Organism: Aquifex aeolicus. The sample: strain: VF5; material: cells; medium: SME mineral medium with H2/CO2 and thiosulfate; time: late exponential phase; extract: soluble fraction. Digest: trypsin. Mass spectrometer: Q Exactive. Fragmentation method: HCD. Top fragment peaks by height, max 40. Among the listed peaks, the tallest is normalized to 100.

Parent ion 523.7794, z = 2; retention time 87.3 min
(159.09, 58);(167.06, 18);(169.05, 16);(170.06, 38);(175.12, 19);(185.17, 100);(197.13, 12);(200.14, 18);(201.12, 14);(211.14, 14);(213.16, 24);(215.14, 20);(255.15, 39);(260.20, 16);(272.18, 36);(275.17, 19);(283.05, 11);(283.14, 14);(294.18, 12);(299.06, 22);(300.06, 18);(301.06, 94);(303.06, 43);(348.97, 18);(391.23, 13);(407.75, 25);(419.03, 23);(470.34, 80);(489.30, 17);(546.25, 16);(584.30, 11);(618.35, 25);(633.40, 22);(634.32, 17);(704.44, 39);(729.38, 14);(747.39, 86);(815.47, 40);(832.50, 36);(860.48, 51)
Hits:
1. WLEETLGAK (very strong, 99%)
Modified residues: none
Error: -0.2 ppm
Intensity explained: 26%
Bond coverage: 5 of 8
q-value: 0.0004
From protein: Elongation factor G (fusA, O66428)
Location: 190-198
Protein's organism: Aquifex aeolicus
Observed mass: 1045.544 Da
Fragment assignments: Imm-W 159.09 | y2-17 201.12 | a2 272.18 | y3 275.17 | y5 489.30 | y6 618.35 | y7-18 729.38 | y7 747.39 | y8 860.48